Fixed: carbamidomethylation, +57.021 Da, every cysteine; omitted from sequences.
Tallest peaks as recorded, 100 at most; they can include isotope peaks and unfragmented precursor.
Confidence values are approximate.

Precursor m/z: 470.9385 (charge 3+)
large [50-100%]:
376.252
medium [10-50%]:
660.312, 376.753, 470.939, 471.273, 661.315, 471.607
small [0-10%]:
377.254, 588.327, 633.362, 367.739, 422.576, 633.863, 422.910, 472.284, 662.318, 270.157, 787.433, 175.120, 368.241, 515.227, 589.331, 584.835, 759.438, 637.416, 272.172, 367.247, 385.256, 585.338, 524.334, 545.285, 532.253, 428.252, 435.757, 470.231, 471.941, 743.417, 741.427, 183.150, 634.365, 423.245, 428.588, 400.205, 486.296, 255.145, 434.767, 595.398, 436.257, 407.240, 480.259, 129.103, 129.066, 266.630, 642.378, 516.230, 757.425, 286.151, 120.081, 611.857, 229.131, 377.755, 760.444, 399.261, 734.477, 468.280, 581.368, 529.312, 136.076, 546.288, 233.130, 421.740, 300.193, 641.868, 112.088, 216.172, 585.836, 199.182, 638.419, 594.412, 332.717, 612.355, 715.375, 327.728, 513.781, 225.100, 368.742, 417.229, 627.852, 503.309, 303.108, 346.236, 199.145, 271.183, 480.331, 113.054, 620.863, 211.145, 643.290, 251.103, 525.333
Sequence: GAPYRDPLRIPR - secure
Mods: none
Elemental formula: C63H103N21O16
Calculated mass: 1409.7892 Da
Precursor mass error: +3.2 ppm
Explained intensity: 81%
Protein match: Carbohydrate sulfotransferase 12 (CHST12, Q9NRB3)
Position in protein: 193-204
Neutral mass: 1409.794 Da
Assignments:
ion	m/z
immonium R-NH3	112.09
b2	129.07
immonium Y	136.08
y1	175.12
int PL-CO	183.15
int PL	211.15
y2-NH3	255.15
y4 2+	271.18
y2	272.17
y5 2+	327.73
y3-H2O	367.25
y6-NH3 2+	367.74
y6-NH3 2+ 13C	368.24
y6-NH3 2+ 13C2	368.74
y6 2+	376.25
y6 2+ 13C	376.75
y6 2+ 13C2	377.25
y6 2+ 13C3	377.76
y3	385.26
int PYR	417.23
y10 3+	428.25
y10 3+ 13C	428.59
p 3+	470.94
p 3+ 13C	471.27
p 3+ 13C2	471.61
p 3+ 13C3	471.94
int PLRI	480.33
b9 2+	513.78
y4-NH3	524.33
y4-NH3 13C	525.33
int PYRD	532.25
b5	545.29
b5 13C	546.29
y9-NH3 2+	584.84
y9-NH3 2+ 13C	585.34
y9-NH3 2+ 13C2	585.84
y10-NH3 2+	633.36
y10-NH3 2+ 13C	633.86
y10-NH3 2+ 13C2	634.37
y5-NH3	637.42
y5-NH3 13C	638.42
b6-NH3	643.29
b6	660.31
b6 13C	661.32
b6 13C2	662.32
y6-NH3	734.48

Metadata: The origin of the sample is Homo sapiens. The protein sample was treated with trypsin for digestion. Which fragmentation method? HCD.